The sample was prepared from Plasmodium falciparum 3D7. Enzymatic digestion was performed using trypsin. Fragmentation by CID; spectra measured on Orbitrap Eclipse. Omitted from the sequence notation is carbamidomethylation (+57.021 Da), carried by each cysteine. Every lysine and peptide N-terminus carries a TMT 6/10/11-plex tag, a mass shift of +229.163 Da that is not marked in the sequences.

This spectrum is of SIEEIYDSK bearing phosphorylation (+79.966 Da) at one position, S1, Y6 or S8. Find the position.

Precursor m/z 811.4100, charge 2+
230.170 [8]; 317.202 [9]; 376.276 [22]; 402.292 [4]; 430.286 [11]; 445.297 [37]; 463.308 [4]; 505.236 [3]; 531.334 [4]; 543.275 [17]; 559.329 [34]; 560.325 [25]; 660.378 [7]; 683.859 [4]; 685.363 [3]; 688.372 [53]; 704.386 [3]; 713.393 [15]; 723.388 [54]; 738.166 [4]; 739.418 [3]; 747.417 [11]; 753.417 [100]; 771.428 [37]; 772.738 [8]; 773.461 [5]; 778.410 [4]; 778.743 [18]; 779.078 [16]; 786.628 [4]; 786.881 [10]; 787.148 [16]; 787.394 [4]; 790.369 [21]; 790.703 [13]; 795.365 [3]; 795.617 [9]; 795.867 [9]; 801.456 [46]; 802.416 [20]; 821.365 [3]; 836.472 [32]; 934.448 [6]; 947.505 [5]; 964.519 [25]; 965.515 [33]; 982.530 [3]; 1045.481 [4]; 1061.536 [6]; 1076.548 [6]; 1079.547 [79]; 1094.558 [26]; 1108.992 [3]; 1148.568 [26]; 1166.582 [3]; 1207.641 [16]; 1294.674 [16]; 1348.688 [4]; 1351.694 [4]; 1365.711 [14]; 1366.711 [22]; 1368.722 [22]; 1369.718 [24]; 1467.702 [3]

S8, not Y6, is consistent with y2 at 543.275, b6 at 964.519 and b7 at 1079.547. Fits S8, not S1: b4 at 688.372, b5 at 801.456 and b7 at 1079.547. The modification is placed on S8, which gives SIEEIYDS(+79.97)K.

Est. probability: 99%
Fragment assignments: 1079.547 (b7) | 723.388 (y4-H3PO4) | 688.372 (b4) | 801.456 (b5) | 445.297 (y2-H3PO4) | 559.329 (b3) | 965.515 (y6-H3PO4) | 836.472 (y5-H3PO4) | 1094.558 (y7-H3PO4) | 1148.568 (b8-H3PO4) | 560.325 (y3-H3PO4) | 964.519 (b6) | 376.276 (y1) | 543.275 (y2) | 1207.641 (y8-H3PO4) | 430.286 (b2) | 317.202 (b1) | 230.170 (cleaved tag) | 660.378 (a4) | 1061.536 (b7-H2O) | 934.448 (y5) | 773.461 (a5) | 531.334 (a3) | 402.292 (a2) | 1045.481 (y6-H2O) | 821.365 (y4)